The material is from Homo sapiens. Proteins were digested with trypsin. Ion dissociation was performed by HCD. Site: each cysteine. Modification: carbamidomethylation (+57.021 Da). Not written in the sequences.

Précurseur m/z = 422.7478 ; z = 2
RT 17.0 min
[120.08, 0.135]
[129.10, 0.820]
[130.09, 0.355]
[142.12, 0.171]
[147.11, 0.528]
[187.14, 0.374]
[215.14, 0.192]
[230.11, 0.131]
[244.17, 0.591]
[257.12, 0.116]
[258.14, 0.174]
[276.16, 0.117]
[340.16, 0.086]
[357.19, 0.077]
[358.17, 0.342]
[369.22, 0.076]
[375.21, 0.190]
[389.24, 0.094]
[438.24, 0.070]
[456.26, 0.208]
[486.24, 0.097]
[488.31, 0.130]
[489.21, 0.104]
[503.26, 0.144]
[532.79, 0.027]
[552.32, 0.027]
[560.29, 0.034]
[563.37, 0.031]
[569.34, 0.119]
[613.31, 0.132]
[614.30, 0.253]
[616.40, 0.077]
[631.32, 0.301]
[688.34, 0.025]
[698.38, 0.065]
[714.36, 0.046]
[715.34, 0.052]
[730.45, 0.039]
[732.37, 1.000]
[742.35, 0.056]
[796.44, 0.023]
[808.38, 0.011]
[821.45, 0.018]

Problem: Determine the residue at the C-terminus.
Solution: K, lysine.

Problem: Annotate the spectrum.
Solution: y1 at 147.11, y2 at 276.16, y3 at 389.24, y4 at 488.31, y5 at 616.40, y6 at 730.45, b4 at 357.19, b5 at 456.26, b6 at 569.34, b7 at 698.38, y1-H2O at 129.10, y1-NH3 at 130.09, y2-H2O at 258.14, b4-NH3 at 340.16, b5-H2O at 438.24, b6-NH3 at 552.32

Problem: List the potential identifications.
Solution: GGNKVIEK
Confidence in the match: 99%

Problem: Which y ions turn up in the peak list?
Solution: y1, y2, y3, y4, y5 and y6.